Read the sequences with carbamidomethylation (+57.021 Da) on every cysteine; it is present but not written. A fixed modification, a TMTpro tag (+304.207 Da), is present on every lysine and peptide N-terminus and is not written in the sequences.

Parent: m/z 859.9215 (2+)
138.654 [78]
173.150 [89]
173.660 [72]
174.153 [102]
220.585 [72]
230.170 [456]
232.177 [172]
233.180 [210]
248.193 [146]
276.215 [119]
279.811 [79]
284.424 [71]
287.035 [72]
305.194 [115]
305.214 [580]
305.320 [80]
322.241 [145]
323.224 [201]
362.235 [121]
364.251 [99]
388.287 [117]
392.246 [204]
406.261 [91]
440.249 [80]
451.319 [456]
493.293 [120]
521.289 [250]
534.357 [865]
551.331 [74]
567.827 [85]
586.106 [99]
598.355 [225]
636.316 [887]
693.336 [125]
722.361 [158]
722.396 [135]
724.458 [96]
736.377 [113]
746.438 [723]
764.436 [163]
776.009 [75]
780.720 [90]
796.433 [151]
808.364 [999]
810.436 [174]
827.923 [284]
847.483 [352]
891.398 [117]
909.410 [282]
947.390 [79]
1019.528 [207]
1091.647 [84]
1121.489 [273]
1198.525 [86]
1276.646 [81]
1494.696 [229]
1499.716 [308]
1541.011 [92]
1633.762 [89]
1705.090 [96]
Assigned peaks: 305.214 tag ion, 364.251 a1+, 392.246 b1+, 451.319 y1+, 493.293 a2+, 521.289 b2+, 534.357 y2-CH4SO+, 598.355 y2+, 636.316 b3+, 693.336 b4+, 746.438 y4-CH4SO+, 808.364 b5+, 810.436 y4+, 827.923 precursor-CH4SO++, 847.483 y5-CH4SO+, 891.398 b6-H2O+, 909.410 b6+, 1019.528 y7-CH4SO+, 1121.489 b8+
Likeliest peptide: SEDGDTPDM(+15.99)K 0.99
Mods: oxidation on M9
Calculated monoisotopic mass: 1717.8326 Da
Mass error: -2.4 ppm
Explained intensity: 59%
Cleavages seen: 8 of 9

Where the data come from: Source organism: Rattus norvegicus. Protein digestion was performed with trypsin. Acquisition: HCD on Orbitrap Fusion.